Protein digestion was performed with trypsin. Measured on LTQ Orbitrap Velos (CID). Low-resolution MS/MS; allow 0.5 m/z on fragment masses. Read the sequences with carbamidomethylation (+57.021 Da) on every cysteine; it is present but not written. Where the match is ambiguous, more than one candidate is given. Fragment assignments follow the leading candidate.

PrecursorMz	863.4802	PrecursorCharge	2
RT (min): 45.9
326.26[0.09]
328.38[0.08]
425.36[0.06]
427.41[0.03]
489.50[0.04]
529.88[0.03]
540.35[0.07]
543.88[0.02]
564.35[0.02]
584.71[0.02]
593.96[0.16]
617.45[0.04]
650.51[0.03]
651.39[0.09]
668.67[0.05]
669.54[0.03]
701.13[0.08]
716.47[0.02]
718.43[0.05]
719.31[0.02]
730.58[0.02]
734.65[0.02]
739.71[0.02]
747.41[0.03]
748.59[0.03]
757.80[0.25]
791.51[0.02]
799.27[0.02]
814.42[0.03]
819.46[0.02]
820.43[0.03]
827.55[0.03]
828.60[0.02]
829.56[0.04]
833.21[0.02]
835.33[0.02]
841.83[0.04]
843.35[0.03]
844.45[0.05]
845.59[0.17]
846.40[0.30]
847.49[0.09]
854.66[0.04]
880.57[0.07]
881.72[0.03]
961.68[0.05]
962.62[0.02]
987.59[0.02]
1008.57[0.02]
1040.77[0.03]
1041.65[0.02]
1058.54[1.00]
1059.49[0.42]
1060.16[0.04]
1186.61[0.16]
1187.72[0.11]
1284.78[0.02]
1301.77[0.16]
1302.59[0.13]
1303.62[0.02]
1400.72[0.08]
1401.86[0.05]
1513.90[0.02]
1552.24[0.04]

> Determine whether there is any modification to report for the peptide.
No, none.

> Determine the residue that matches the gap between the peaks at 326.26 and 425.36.
Gap 99.10: valine (V), residue mass 99.07.

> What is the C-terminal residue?
Arginine, i.e. R.

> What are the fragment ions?
- y(5), 617.45
- y(6) +T, 718.43
- y(7) +Q, 846.40
- y(9) +PD, 1058.54
- y(9)++, 529.88
- y(10) +K, 1186.61
- y(10)++, 593.96
- y(11) +D, 1301.77
- y(12) +V, 1400.72
- y(12)++, 701.13
- y(13) +I, 1513.90
- y(13)++, 757.80
- b(3) +VII, 326.26
- b(4) +V, 425.36
- b(5) +D, 540.35
- b(8) +KPD, 880.57
- b(9) +Q, 1008.57
- b(6)-H2O, 650.51
- b(6)-NH3 or y(11)++, 651.39
- precursor-H2O++, 854.66
- y(6) isotope, 719.31
- y(7) isotope, 847.49
- b(8) isotope, 881.72
- y(9) isotope, 1059.49
- y(10) isotope, 1187.72
- y(11) isotope, 1302.59
- y(12) isotope, 1401.86

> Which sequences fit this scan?
VIIVDKPDQTQSQVR (0.99)

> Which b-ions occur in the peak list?
b3, b4, b5, b8 and b9.

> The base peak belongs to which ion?
Peak at m/z 1058.54, assigned y(9): the last 9 residues (PDQTQSQVR), charge 1+.